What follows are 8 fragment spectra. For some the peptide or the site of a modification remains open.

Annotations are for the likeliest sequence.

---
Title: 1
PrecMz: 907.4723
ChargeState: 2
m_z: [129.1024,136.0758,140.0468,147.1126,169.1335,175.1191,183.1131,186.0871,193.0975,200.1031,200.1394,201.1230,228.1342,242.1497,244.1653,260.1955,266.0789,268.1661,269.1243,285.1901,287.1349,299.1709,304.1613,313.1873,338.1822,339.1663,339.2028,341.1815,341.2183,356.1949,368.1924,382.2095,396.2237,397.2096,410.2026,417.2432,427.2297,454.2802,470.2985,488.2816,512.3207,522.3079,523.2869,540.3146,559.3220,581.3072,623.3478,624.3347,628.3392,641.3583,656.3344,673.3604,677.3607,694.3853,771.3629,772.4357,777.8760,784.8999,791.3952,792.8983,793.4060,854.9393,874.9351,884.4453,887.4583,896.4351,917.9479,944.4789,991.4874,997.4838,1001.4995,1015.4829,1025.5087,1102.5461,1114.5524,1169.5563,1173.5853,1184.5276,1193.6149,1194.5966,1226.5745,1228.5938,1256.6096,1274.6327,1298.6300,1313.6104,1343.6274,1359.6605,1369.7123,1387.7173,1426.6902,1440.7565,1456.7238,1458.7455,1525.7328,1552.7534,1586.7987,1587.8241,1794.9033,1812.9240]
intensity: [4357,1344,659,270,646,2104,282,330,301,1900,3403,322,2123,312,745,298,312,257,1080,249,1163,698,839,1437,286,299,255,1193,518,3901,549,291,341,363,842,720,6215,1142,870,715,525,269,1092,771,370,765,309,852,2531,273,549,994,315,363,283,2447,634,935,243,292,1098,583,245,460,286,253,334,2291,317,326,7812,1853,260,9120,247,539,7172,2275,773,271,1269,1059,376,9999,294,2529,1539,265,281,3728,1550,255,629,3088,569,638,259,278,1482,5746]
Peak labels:
147.1126 → y1
260.1955 → y2
454.2802 → y4
656.3344 → y6
771.3629 → y7
884.4453 → y8
1015.4829 → y9
1114.5524 → y10
1228.5938 → y11
1343.6274 → y12
1456.7238 → y13
792.8983 → y14^2+
470.2985 → b4
1359.6605 → b12
129.1024 → y1-H2O
997.4838 → y9-H2O
339.2028 → b3-H2O
201.1230 → a2
1812.9240 → prec
793.4060 → y14^2+ 13C
Putative peptide: DLKLDNVMLDSDGHIK as its M+1 isotope [0.90]
Taxon: Nematostella vectensis

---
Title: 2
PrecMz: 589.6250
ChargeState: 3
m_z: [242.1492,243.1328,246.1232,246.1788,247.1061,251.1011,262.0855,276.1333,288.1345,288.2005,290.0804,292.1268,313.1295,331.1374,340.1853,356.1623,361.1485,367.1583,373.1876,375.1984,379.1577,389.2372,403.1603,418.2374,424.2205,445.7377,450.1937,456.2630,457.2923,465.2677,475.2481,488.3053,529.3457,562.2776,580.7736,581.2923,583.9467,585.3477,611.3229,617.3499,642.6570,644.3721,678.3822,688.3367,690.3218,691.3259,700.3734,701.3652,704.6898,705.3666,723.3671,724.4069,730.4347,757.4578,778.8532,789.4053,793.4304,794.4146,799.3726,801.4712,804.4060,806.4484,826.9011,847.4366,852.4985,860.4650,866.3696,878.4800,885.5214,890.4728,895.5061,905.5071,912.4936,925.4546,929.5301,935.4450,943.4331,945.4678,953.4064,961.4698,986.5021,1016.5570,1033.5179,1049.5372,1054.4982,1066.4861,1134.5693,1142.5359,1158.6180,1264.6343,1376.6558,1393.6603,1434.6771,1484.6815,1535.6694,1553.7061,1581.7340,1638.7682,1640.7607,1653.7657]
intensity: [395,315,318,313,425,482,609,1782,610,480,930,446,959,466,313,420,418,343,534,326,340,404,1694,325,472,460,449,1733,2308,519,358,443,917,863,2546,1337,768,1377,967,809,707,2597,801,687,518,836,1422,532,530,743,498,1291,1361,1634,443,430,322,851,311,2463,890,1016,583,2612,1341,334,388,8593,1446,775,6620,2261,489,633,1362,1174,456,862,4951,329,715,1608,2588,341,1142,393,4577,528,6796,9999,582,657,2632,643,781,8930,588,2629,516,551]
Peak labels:
794.4146 → y6
925.4546 → y7
1054.4982 → y8
1264.6343 → y10
1553.7061 → y12
373.1876 → b3
705.3666 → y5-H2O
1376.6558 → y11-NH3
688.3367 → y11-H2O^2+
Putative peptide: LVC[+57.0215]EPIEMAQEYRK as its M+1 isotope [0.99]

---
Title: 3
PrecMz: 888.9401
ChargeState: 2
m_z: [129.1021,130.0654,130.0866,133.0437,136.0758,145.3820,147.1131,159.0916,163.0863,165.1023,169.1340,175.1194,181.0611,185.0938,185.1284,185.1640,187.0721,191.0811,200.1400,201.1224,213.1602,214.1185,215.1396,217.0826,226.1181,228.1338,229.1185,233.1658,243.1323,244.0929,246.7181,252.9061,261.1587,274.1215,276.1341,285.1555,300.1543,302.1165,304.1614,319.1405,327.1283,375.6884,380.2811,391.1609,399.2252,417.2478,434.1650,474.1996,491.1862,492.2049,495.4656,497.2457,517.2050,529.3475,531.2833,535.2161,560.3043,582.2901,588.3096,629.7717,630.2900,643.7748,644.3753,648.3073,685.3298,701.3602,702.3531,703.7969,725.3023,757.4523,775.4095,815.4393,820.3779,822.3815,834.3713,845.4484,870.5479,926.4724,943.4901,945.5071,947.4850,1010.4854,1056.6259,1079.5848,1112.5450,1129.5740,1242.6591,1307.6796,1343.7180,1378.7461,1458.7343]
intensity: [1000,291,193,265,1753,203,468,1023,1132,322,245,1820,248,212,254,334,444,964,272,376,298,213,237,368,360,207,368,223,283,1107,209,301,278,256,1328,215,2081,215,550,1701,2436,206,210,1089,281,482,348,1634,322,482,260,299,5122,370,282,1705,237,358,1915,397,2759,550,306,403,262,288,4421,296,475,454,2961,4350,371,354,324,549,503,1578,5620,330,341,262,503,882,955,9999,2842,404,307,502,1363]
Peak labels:
175.1194 → y1
304.1614 → y2
417.2478 → y3
531.2833 → y4
588.3096 → y5
702.3531 → y6
815.4393 → y7
943.4901 → y8
1129.5740 → y9
1242.6591 → y10
1343.7180 → y11
1458.7343 → y12
191.0811 → b1
319.1405 → b2
434.1650 → b3
535.2161 → b4
648.3073 → b5
834.3713 → b6
685.3298 → y6-NH3
926.4724 → y8-NH3
1112.5450 → y9-NH3
302.1165 → b2-NH3
517.2050 → b4-H2O
630.2900 → b5-H2O
163.0863 → a1
200.1400 → int. LN-CO
215.1396 → int. TL
217.0826 → int. DT
228.1338 → int. LN
243.1323 → int. LE
244.0929 → int. QD
285.1555 → int. LNG
159.0916 → Imm-W
Putative peptide: [+43.0058]-FQDTLWQLNGNLER [0.90]
Taxon: Nematostella vectensis

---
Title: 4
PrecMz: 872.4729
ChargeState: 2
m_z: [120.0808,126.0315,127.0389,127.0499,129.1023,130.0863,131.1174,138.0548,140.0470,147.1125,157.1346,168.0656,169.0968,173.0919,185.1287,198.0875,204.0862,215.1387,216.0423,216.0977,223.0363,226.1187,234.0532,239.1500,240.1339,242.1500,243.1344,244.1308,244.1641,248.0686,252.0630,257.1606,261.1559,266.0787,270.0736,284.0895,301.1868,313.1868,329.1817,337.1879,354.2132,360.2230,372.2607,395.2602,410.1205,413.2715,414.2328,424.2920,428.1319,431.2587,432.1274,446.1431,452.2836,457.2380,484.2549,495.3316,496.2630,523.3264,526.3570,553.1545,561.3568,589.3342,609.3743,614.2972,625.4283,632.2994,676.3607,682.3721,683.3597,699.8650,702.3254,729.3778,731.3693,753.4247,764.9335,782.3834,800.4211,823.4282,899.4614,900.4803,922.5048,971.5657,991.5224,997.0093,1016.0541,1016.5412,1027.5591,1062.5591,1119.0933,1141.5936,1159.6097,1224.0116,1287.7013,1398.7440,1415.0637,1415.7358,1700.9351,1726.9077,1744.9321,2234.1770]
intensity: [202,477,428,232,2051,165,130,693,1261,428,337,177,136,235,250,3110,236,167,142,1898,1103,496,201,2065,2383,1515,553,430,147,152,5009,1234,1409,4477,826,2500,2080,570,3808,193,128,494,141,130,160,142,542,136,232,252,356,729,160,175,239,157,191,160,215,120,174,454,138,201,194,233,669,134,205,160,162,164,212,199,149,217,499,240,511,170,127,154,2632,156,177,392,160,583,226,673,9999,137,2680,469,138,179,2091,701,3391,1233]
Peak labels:
147.1125 → y1
261.1559 → y2
360.2230 → y3
431.2587 → y4
589.3342 → y6
676.3607 → y7
823.4282 → y8
991.5224 → y10
496.2630 → y10^2+
1062.5591 → y11
1159.6097 → y12
1287.7013 → y13
764.9335 → y15^2+
216.0977 → b2
329.1817 → b3
457.2380 → b4
753.4247 → b7
129.1023 → y1-H2O
130.0863 → y1-NH3
244.1308 → y2-NH3
414.2328 → y4-NH3
1141.5936 → y12-H2O
1398.7440 → y14-NH3
699.8650 → y14-NH3^2+
198.0875 → b2-H2O
301.1868 → a3
157.1346 → int. AI-CO
169.0968 → int. PA
173.0919 → int. TA
185.1287 → int. AI
240.1339 → int. APA
242.1500 → int. IQ
257.1606 → int. QK
313.1868 → int. AIQ
337.1879 → int. PAPA
354.2132 → int. QKP
484.2549 → int. PAPAF
120.0808 → Imm-F
Putative peptide: [+43.0058]-TAIQKPAPAFSGTAVNK [0.90]
Taxon: Nematostella vectensis

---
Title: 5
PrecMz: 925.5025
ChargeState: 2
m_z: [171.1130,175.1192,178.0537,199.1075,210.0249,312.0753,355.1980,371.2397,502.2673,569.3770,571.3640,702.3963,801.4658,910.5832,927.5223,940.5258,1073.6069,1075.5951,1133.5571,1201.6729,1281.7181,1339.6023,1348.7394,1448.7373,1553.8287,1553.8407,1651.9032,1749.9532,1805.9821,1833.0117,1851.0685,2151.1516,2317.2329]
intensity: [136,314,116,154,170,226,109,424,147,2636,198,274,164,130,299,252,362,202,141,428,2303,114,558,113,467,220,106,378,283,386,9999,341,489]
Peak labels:
175.1192 → y1
1073.6069 → y9
1201.6729 → y10
1348.7394 → y11
1651.9032 → y14
199.1075 → b2
355.1980 → b4
502.2673 → b5
1448.7373 → b13-NH3
171.1130 → a2
Putative peptide: TPVGFFQSK[+43.0058]VMSLPIR [0.35]; alternatively another sequence or form [0.65]

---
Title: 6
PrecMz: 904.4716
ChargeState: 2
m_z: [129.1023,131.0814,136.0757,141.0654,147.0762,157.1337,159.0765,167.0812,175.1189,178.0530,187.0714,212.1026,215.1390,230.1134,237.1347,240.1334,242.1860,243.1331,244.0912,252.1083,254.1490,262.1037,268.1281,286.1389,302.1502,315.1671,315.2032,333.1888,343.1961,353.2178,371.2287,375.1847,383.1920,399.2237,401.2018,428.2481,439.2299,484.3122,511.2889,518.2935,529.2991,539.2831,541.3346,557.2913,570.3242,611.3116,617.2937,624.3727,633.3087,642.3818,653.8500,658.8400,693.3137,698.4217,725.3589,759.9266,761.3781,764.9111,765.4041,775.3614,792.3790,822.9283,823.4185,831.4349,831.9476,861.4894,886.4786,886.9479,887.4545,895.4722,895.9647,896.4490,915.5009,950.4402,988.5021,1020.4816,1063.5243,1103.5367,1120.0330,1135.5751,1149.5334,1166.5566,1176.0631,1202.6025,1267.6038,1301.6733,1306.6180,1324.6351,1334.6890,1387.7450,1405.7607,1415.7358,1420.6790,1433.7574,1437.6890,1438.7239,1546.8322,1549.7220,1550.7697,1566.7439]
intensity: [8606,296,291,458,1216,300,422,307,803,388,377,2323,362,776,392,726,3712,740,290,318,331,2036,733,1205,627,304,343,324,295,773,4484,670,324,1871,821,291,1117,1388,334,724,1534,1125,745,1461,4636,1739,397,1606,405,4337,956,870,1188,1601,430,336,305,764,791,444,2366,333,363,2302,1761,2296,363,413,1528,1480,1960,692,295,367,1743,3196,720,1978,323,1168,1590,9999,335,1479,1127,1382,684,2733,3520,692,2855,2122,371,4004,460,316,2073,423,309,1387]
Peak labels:
147.0762 → y1
262.1037 → y2
375.1847 → y3
611.3116 → y5
725.3589 → y6
1166.5566 → y10
1267.6038 → y11
1324.6351 → y12
1437.6890 → y13
1566.7439 → y14
242.1860 → b2
371.2287 → b3
484.3122 → b4
541.3346 → b5
642.3818 → b6
1334.6890 → b12
1433.7574 → b13
1546.8322 → b14
831.4349 → b15^2+
244.0912 → y2-H2O
1149.5334 → y10-NH3
1306.6180 → y12-H2O
1420.6790 → y13-NH3
1549.7220 → y14-NH3
775.3614 → y14-NH3^2+
353.2178 → b3-H2O
624.3727 → b6-H2O
658.8400 → b12-H2O^2+
1415.7358 → b13-H2O
764.9111 → b14-H2O^2+
765.4041 → b14-NH3^2+
822.9283 → b15-NH3^2+
1405.7607 → a13
895.4722 → prec-H2O^2+
895.9647 → prec-NH3^2+
131.0814 → int. GT-CO
141.0654 → int. GT-H2O
159.0765 → int. GT
215.1390 → int. EL-CO
237.1347 → int. HV
243.1331 → int. EL
252.1083 → int. NH
401.2018 → int. ELGT
428.2481 → int. KELG
693.3137 → int. PGTWNH
Putative peptide: LKELGTPGTWNHVIDQ [0.99]
Taxon: Nematostella vectensis
Cleavage: one end was not made by the enzyme

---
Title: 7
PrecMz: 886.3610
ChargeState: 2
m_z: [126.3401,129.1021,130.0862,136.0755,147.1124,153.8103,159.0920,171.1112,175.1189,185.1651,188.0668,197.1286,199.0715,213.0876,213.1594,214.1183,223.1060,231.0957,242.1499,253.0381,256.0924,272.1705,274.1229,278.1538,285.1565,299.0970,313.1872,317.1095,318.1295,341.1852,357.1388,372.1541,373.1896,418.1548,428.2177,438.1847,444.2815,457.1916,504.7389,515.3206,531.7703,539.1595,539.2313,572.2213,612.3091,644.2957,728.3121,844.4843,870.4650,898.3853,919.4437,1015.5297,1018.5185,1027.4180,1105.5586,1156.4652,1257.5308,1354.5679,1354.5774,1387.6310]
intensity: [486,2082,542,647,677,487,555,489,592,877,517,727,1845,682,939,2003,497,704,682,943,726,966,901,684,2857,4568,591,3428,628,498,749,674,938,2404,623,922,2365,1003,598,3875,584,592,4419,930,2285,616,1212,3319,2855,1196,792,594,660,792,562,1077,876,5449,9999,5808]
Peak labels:
147.1124 → y1
278.1538 → y2
438.1847 → y3
539.2313 → y4
898.3853 → y7
1027.4180 → y8
1156.4652 → y9
1354.5679 → y11
728.3121 → y12^2+
188.0668 → b2
317.1095 → b3
418.1548 → b4
129.1021 → y1-H2O
130.0862 → y1-NH3
299.0970 → b3-H2O
318.1295 → int. SET
457.1916 → int. PTEE
572.2213 → int. PTEED
Putative peptide: [+43.0058]-GSETPTEEDMITC[+57.0215]MK [0.80]; alternatively another sequence or form [0.20]

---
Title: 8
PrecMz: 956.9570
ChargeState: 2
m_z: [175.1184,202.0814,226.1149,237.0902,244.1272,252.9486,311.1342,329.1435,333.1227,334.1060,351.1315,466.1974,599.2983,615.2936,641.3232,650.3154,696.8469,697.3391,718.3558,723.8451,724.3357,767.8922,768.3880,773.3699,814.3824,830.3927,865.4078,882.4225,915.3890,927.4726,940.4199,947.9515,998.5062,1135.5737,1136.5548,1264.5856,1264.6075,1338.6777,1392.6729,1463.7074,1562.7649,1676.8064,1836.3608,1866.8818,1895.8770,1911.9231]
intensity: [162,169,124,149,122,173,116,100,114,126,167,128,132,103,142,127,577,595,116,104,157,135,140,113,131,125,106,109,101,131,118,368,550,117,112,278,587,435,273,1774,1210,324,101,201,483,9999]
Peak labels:
237.0902 → y2
351.1315 → y3
915.3890 → y8
244.1272 → b2
615.2936 → b5
814.3824 → b7
927.4726 → b8
998.5062 → b9
1135.5737 → b10
1264.6075 → b11
1392.6729 → b12
696.8469 → b12^2+
1463.7074 → b13
1562.7649 → b14
1676.8064 → b15
882.4225 → b16^2+
333.1227 → y3-H2O
334.1060 → y3-NH3
226.1149 → b2-H2O
723.8451 → b13-NH3^2+
773.3699 → b14-NH3^2+
830.3927 → b15-NH3^2+
947.9515 → prec-H2O^2+
311.1342 → int. EQA-H2O
329.1435 → int. EQA
466.1974 → int. AHEQ
Putative peptide: KDLEEQALAHEQAVNSM [0.99]
Taxon: Nematostella vectensis
Cleavage: one end was not made by the enzyme

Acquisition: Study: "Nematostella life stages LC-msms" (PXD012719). organism=Nematostella vectensis. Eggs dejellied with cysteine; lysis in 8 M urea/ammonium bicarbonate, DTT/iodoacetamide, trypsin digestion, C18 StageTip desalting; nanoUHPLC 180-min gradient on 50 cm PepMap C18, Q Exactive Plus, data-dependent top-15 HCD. Enzyme used for proteolysis: trypsin. Peaks come from MaxQuant's processed lists, in which most multiply charged fragments are given as 1+.